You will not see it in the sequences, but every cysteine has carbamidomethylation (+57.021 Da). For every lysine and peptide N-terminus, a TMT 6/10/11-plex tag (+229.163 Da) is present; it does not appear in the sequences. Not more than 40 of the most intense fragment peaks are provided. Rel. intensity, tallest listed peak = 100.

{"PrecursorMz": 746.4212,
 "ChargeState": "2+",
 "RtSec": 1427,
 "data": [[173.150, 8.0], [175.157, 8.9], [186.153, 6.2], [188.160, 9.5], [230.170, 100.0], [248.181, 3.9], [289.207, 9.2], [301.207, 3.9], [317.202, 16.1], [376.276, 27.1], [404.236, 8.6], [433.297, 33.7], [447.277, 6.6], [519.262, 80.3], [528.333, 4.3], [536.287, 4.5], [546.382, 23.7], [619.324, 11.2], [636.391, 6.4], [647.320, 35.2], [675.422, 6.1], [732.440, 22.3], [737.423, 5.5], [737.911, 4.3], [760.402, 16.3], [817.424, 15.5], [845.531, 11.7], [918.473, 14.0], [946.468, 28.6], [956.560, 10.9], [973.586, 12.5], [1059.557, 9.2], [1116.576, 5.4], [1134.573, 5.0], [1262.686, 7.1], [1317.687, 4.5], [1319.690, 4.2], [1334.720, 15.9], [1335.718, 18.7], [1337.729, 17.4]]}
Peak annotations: y(1) at 376.276, y(2) at 433.297, y(3) at 546.382, y(4) at 675.422, y(5) at 732.440, y(6) at 845.531, y(7) at 973.586, b(1) at 317.202, b(2) at 404.236, b(3) at 519.262, b(4) at 647.320, b(5) at 760.402, b(6) at 817.424, b(7) at 946.468, b(8) at 1059.557, b(9) at 1116.576, y(7)-NH3 at 956.560, a(1) at 289.207, a(4) at 619.324, a(7) at 918.473, p-H2O^2+ at 737.423, p-NH3^2+ at 737.911, whole tag at 230.170
Candidate sequences:
- SSDQLGELGK (prob. 99%)
PTMs: only the fixed ones; Chemical formula: C58[13C]8H112N14[15N]2O22; Theoretical neutral mass: 1490.8346 Da; Mass error: -4.5 ppm; Share of listed intensity explained: 79%; Bond coverage: 9 of 9; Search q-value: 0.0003; Source protein: ATPase inhibitor B, mitochondrial (atp5if1b, Q1LYB6); Precursor neutral mass: 1490.828 Da; Residues the ladder does not order: none

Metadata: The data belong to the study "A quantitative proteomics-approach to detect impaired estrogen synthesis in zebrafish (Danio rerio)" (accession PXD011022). The material is from Danio rerio. Sample conditions: material: testis; time: 21 days exposure. Protease for the digest: trypsin. Acquired on Q Exactive.